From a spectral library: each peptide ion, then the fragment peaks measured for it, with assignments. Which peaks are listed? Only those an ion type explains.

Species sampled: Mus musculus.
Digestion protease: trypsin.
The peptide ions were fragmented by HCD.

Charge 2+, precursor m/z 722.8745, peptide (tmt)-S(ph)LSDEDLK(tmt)
moz = 230.171 y = 100 ion = whole tag
moz = 673.884 y = 61 ion = precursor-H3PO4++
moz = 489.362 y = 51 ion = y2+
moz = 376.277 y = 33 ion = y1+
moz = 858.405 y = 22 ion = b6-H3PO4+
moz = 733.432 y = 17 ion = y4+
moz = 412.276 y = 11 ion = b2-H3PO4+
moz = 397.170 y = 11 ion = b1+
moz = 935.488 y = 10 ion = y6+
moz = 604.390 y = 6 ion = y3+
moz = 614.336 y = 5 ion = b4-H3PO4+
moz = 715.423 y = 5 ion = y4-H2O+
moz = 848.456 y = 4 ion = y5+
moz = 1048.574 y = 4 ion = y7+
moz = 971.488 y = 4 ion = b7-H3PO4+
Match confidence: very strong

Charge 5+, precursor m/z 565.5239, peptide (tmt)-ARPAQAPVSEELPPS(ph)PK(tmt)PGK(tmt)
moz = 683.371 y = 100 ion = b11++
moz = 618.850 y = 93 ion = b10++
moz = 492.836 y = 85 ion = y5++
moz = 230.171 y = 75 ion = whole tag
moz = 530.352 y = 67 ion = y3+
moz = 449.261 y = 50 ion = y8+++
moz = 102.056 y = 43 ion = imm(E)
moz = 527.346 y = 41 ion = y6-H3PO4++
moz = 554.328 y = 38 ion = b9++
moz = 575.872 y = 35 ion = y7-H3PO4++
moz = 376.276 y = 33 ion = y1+
moz = 510.815 y = 33 ion = b8++
moz = 461.278 y = 32 ion = b7++
moz = 545.324 y = 30 ion = b9-H2O++
moz = 609.846 y = 22 ion = b10-H2O++
moz = 412.752 y = 22 ion = b6++
moz = 624.398 y = 21 ion = y8-H3PO4++
moz = 824.494 y = 16 ion = b6+
moz = 362.112 y = 15 ion = internal PPS(ph)
moz = 433.298 y = 11 ion = y2+
moz = 739.916 y = 7 ion = b12++
moz = 268.164 y = 6 ion = internal APV
moz = 265.679 y = 6 ion = y3++
Match confidence: very strong

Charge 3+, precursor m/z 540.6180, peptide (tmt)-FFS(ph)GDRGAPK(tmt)
moz = 507.960 y = 100 ion = precursor-H3PO4+++
moz = 473.330 y = 53 ion = y2+
moz = 230.171 y = 50 ion = whole tag
moz = 379.249 y = 18 ion = y5++
moz = 765.379 y = 18 ion = b5-H3PO4+
moz = 237.168 y = 18 ion = y2++
moz = 377.241 y = 17 ion = b1+
moz = 601.388 y = 14 ion = y4+
moz = 120.081 y = 14 ion = imm(F)
moz = 376.277 y = 13 ion = y1+
moz = 349.245 y = 5 ion = a1+
moz = 650.350 y = 5 ion = b4-H3PO4+
moz = 544.368 y = 4 ion = y3+
moz = 573.320 y = 4 ion = y9-H3PO4++
moz = 461.244 y = 3 ion = b6-H3PO4++
Match confidence: very strong

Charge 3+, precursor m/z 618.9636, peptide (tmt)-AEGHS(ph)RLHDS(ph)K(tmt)
moz = 487.273 y = 100 ion = b3+
moz = 110.072 y = 95 ion = imm(H)
moz = 230.171 y = 51 ion = whole tag
moz = 376.277 y = 43 ion = y1+
moz = 624.332 y = 40 ion = b4+
moz = 596.337 y = 40 ion = a4+
moz = 347.181 y = 16 ion = b5-H3PO4++
moz = 459.278 y = 16 ion = a3+
moz = 312.669 y = 13 ion = b4++
moz = 693.353 y = 8 ion = b5-H3PO4+
moz = 301.208 y = 7 ion = b1+
moz = 102.056 y = 5 ion = imm(E)
Match confidence: strong

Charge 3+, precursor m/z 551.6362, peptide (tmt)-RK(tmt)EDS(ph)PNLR
moz = 518.977 y = 100 ion = precursor-H3PO4+++
moz = 175.119 y = 62 ion = y1+
moz = 494.306 y = 59 ion = b4++
moz = 230.171 y = 57 ion = whole tag
moz = 499.300 y = 51 ion = y4+
moz = 528.816 y = 45 ion = b5-H3PO4++
moz = 568.322 y = 28 ion = y5-H3PO4+
moz = 485.790 y = 21 ion = b4-NH3++
moz = 436.789 y = 21 ion = b3++
moz = 112.088 y = 11 ion = imm(R-NH3)
moz = 158.093 y = 11 ion = y1-NH3+
moz = 634.364 y = 9 ion = b7-H3PO4++
moz = 288.204 y = 8 ion = y2+
Match confidence: very strong